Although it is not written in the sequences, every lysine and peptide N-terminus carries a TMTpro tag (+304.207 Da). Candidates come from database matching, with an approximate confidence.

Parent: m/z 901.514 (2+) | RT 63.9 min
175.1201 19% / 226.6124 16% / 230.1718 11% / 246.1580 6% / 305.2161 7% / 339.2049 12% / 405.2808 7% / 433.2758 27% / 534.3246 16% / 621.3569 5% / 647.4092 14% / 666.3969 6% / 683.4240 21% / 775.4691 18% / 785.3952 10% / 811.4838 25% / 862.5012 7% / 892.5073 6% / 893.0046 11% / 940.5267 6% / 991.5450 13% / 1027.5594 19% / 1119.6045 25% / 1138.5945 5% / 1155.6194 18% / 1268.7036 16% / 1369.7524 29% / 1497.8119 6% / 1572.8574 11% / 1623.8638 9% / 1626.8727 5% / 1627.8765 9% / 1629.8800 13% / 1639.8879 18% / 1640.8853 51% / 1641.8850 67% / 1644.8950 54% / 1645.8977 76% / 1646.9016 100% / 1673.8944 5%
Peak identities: y1 +R = 175.1201; y2 +A = 246.1580; y6 = 683.4240; y7 +Q = 811.4838; y8 +E = 940.5267; y9 +S = 1027.5594; y10 +Q = 1155.6194; y11 +L = 1268.7036; y12 +T = 1369.7524; b1 +Q = 433.2758; b2 +T = 534.3246; b3 +L = 647.4092; b4 +Q = 775.4691; b5 +S = 862.5012; b6 +E = 991.5450; b7 +Q = 1119.6045; y6-NH3 = 666.3969; y10-NH3 = 1138.5945; a1 = 405.2808; prec-H2O 2+ = 892.5073; prec-NH3 2+ = 893.0046; QPL internal = 339.2049; cleaved tag = 305.2161
Ranked matches:
1. QTLQSEQPLQVAR	99%
Molecular formula: C71[13C]7H133N21[15N]2O25; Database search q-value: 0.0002; From protein: 26S proteasome regulatory subunit 7 (Psmc2, P46471); Position in protein: 85-97; Neutral mass: 1801.013 Da

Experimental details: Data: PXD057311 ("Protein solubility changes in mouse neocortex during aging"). This one is from Mus musculus. The study examines how protein solubility changes in mouse neocortex during aging, profiling the insoluble proteome (insolubilome) as a readout of proteostasis. Neocortex tissue fractions from mice of different ages were labelled with 18-plex TMT, pooled and fractionated, so every run contains all conditions. Neocortex tissue fractions run on short gels, in-gel trypsin digestion, TMT 18-plex labelling, pooling, basic pH reverse phase fractionation, nano C18 LC-MS/MS (90 min gradient) in data-dependent HCD mode on an Orbitrap. Conditions of this sample: run type: fraction series; material: neocortex; fraction: basic pH fraction 54. Digestion of the proteins employed trypsin. The peptide ions were fragmented by HCD; the mass spectrometer was Orbitrap Exploris 480.